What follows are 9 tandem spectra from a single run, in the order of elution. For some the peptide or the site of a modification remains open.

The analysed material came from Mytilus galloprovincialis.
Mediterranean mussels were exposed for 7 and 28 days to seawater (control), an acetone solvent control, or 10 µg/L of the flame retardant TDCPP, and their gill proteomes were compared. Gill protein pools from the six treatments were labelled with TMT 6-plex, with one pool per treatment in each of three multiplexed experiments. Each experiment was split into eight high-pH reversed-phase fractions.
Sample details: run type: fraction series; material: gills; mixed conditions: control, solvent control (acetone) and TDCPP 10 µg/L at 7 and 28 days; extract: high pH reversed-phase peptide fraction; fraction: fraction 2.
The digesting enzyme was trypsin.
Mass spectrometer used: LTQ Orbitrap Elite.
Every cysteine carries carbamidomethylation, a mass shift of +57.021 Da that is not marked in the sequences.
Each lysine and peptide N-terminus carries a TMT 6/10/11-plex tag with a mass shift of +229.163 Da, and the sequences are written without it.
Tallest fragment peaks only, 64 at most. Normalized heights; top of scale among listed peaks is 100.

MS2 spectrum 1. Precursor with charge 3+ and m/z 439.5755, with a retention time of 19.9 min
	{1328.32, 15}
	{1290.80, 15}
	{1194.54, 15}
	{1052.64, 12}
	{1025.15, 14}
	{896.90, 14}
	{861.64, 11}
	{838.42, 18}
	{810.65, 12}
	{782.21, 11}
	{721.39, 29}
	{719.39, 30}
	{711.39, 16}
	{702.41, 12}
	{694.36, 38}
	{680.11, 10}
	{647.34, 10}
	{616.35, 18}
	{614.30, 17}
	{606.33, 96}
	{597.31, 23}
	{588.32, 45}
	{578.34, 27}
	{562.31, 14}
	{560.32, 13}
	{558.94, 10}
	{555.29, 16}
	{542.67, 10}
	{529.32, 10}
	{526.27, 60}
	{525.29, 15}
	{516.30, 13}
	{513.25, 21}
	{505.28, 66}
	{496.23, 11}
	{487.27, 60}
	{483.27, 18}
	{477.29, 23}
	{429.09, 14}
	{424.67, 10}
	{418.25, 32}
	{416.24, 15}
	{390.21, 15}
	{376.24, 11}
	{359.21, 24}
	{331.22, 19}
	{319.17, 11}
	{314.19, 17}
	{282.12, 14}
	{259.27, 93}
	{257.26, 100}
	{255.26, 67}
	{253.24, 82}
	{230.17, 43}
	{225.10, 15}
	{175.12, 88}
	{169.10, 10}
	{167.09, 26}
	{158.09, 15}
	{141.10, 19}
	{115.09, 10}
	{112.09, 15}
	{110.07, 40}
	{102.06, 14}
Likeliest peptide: STSTPAPDRR [0.85]; else something unlisted [0.15]
Error: -0.0 ppm
Bonds covered: 5 of 9
Assignments:
* 175.12 = y1
* 331.22 = y2
* 711.39 = y6
* 418.25 = b2
* 505.28 = b3
* 606.33 = b4
* 158.09 = y1-NH3
* 314.19 = y2-NH3
* 525.29 = y4-H2O
* 526.27 = y4-NH3
* 597.31 = y5-NH3
* 694.36 = y6-NH3
* 487.27 = b3-H2O
* 588.32 = b4-H2O
* 477.29 = a3
* 578.34 = a4
* 112.09 = Imm-R-NH3
* 230.17 = cleaved tag

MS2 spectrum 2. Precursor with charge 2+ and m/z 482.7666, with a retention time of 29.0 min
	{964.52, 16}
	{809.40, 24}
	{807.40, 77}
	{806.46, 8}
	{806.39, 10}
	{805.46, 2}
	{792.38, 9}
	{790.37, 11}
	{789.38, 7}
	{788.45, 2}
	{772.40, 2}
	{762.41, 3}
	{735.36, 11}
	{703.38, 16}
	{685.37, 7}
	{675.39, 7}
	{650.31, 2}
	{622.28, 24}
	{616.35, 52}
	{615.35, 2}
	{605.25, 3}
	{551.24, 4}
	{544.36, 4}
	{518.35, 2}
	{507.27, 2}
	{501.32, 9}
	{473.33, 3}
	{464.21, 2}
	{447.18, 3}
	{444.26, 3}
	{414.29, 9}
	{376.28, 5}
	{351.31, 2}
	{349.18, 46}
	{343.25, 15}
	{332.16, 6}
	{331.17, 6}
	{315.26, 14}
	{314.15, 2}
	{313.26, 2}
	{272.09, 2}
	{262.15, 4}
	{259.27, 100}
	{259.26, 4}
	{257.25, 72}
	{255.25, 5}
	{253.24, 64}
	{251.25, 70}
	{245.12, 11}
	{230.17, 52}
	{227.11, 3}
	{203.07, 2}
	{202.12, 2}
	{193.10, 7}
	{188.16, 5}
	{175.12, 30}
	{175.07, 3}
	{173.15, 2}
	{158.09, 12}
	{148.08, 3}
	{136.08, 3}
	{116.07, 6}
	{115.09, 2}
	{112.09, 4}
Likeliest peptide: IASDSSR [0.95]
Error: -0.2 ppm
Bonds covered: 6 of 6
Assignments:
* 175.12 = y1
* 262.15 = y2
* 349.18 = y3
* 464.21 = y4
* 551.24 = y5
* 622.28 = y6
* 343.25 = b1
* 414.29 = b2
* 501.32 = b3
* 616.35 = b4
* 703.38 = b5
* 158.09 = y1-NH3
* 245.12 = y2-NH3
* 331.17 = y3-H2O
* 332.16 = y3-NH3
* 447.18 = y4-NH3
* 605.25 = y6-NH3
* 685.37 = b5-H2O
* 772.40 = b6-H2O
* 315.26 = a1
* 473.33 = a3
* 675.39 = a5
* 964.52 = precursor
* 112.09 = Imm-R-NH3
* 230.17 = cleaved tag

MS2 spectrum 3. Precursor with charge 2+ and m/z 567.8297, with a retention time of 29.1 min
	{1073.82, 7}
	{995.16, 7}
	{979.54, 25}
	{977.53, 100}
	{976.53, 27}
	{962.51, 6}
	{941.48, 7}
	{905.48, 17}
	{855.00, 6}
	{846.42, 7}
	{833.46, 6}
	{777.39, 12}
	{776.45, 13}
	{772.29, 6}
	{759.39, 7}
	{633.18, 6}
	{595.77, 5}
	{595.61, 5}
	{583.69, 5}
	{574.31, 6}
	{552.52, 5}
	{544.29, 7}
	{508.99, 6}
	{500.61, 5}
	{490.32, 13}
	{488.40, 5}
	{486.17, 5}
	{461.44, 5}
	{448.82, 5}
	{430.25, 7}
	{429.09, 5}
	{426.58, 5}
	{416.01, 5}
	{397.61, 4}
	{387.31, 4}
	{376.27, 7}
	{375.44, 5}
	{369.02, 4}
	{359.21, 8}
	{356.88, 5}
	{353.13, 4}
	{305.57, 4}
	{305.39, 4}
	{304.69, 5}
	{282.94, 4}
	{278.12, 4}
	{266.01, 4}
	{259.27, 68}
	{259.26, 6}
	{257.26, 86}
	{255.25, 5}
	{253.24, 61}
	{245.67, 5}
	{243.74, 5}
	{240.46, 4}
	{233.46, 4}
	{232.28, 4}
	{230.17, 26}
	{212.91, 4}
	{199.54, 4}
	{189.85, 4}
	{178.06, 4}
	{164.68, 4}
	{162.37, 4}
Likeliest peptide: no peptide assigned

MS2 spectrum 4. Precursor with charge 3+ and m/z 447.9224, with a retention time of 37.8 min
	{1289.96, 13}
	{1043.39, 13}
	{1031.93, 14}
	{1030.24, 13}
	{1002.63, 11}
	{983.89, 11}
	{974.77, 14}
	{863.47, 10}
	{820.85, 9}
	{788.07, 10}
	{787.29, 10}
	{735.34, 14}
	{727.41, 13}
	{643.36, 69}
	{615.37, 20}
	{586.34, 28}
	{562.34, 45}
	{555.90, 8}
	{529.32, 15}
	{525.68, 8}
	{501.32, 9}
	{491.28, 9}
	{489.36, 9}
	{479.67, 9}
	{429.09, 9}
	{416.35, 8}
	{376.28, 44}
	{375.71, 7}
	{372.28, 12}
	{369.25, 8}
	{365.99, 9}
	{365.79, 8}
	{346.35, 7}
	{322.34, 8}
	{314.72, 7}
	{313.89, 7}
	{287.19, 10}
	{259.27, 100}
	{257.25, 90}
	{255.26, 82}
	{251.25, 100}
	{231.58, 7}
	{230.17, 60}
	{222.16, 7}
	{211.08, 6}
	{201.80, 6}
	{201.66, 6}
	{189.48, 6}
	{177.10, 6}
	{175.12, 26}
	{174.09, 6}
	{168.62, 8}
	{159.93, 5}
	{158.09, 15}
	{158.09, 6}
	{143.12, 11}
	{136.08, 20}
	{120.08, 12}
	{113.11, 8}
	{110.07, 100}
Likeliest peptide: GIEGGHDAK [0.75]; else something unlisted [0.25]
Assignments:
* 376.28 = y1
* 562.34 = y3
* 287.19 = b1
* 529.32 = b3
* 586.34 = b4
* 643.36 = b5
* 372.28 = a2
* 501.32 = a3
* 615.37 = a5
* 110.07 = Imm-H
* 230.17 = cleaved tag

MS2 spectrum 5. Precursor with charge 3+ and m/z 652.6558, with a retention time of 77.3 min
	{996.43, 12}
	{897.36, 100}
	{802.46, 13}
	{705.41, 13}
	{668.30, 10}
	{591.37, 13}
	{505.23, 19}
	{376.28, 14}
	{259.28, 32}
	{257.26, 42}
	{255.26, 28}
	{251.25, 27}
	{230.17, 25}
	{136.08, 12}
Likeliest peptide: DCYNDVASPNSQK [0.99]
Error: -0.2 ppm
Bonds covered: 8 of 12
Assignments:
* 376.28 = y1
* 591.37 = y3
* 705.41 = y4
* 802.46 = y5
* 505.23 = b2
* 668.30 = b3
* 897.36 = b5
* 996.43 = b6
* 136.08 = Imm-Y
* 230.17 = cleaved tag

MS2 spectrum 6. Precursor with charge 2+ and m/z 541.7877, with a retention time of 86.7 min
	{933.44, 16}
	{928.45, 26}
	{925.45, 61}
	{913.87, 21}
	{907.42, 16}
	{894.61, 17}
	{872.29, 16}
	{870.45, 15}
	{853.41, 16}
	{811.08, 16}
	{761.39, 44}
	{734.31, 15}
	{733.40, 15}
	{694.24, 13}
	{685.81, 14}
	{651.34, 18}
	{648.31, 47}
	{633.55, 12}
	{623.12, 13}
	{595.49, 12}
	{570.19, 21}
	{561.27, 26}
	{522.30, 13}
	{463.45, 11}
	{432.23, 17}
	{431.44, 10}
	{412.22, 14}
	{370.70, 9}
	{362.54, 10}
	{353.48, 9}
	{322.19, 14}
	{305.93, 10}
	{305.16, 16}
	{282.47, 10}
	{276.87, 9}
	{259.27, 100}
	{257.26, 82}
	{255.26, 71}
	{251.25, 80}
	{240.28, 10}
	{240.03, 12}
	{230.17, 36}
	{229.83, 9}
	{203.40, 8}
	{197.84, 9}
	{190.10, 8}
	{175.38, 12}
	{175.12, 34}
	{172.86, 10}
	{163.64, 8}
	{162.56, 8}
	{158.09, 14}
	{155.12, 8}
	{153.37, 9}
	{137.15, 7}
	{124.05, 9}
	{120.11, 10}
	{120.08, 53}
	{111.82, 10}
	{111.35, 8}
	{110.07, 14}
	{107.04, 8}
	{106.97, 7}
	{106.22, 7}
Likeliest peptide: SDESLFR [0.50]; else something unlisted [0.50]
Assignments:
* 175.12 = y1
* 322.19 = y2
* 522.30 = y4
* 651.34 = y5
* 432.23 = b2
* 561.27 = b3
* 648.31 = b4
* 761.39 = b5
* 158.09 = y1-NH3
* 305.16 = y2-NH3
* 733.40 = a5
* 120.08 = Imm-F
* 230.17 = cleaved tag

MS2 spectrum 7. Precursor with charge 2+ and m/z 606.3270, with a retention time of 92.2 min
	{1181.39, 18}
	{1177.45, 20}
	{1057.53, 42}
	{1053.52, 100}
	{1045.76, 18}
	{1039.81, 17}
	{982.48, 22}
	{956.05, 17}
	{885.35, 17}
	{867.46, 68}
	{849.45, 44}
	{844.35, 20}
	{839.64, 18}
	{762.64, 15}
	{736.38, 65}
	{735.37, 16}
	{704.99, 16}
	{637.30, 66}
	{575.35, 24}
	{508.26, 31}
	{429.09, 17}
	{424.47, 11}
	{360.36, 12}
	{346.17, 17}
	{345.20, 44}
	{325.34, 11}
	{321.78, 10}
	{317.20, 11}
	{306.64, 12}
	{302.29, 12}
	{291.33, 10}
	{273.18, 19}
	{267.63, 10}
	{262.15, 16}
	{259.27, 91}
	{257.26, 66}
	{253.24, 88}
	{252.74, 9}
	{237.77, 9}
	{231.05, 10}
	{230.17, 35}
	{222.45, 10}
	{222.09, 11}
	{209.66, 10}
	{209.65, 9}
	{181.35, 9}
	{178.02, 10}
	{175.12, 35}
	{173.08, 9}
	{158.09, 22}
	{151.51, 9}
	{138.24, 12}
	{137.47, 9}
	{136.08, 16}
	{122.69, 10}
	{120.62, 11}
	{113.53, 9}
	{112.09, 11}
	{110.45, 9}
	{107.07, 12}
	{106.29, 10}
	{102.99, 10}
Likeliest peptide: DYEVLTSR [0.95]
Error: -0.2 ppm
Bonds covered: 7 of 7
Assignments:
* 175.12 = y1
* 262.15 = y2
* 575.35 = y5
* 867.46 = y7
* 345.20 = b1
* 508.26 = b2
* 637.30 = b3
* 736.38 = b4
* 849.45 = b5
* 158.09 = y1-NH3
* 346.17 = y3-NH3
* 112.09 = Imm-R-NH3
* 136.08 = Imm-Y
* 230.17 = cleaved tag

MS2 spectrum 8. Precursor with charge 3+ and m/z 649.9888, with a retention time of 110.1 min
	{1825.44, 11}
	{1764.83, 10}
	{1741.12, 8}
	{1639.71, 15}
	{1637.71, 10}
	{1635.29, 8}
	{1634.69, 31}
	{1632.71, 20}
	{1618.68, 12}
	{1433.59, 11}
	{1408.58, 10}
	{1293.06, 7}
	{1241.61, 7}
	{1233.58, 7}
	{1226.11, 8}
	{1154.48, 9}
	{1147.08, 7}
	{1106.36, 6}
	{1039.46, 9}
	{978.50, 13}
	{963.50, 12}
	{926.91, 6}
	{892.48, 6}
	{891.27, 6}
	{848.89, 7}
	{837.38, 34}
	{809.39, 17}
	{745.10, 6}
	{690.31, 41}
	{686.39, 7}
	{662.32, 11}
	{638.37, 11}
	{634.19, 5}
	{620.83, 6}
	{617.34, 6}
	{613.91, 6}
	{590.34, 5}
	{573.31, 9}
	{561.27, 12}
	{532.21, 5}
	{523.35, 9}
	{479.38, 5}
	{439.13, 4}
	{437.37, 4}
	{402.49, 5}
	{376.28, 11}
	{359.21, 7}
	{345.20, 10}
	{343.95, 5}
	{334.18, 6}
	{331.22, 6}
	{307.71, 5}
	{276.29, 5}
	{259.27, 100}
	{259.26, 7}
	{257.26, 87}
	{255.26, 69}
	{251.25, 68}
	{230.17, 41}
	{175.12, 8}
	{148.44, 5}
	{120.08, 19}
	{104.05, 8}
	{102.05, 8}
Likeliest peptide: ESDEFMADRDFK [0.99]
Error: -0.2 ppm
Bonds covered: 9 of 11
Assignments:
* 376.28 = y1
* 523.35 = y2
* 638.37 = y3
* 359.21 = b1
* 561.27 = b3
* 690.31 = b4
* 837.38 = b5
* 1039.46 = b7
* 1154.48 = b8
* 892.48 = y5-NH3
* 963.50 = y6-NH3
* 1241.61 = y8-NH3
* 620.83 = y8-H2O++
* 1408.58 = b10-NH3
* 331.22 = a1
* 662.32 = a4
* 809.39 = a5
* 102.05 = Imm-E
* 104.05 = Imm-M
* 120.08 = Imm-F
* 230.17 = cleaved tag

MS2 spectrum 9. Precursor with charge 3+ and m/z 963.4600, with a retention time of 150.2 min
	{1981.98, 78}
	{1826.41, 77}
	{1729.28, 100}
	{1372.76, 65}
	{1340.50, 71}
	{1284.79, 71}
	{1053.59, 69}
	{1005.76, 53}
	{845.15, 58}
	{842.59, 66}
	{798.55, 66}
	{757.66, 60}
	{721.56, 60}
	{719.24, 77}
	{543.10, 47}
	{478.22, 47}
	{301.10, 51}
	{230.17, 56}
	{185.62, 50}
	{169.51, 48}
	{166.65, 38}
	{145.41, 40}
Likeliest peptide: unassigned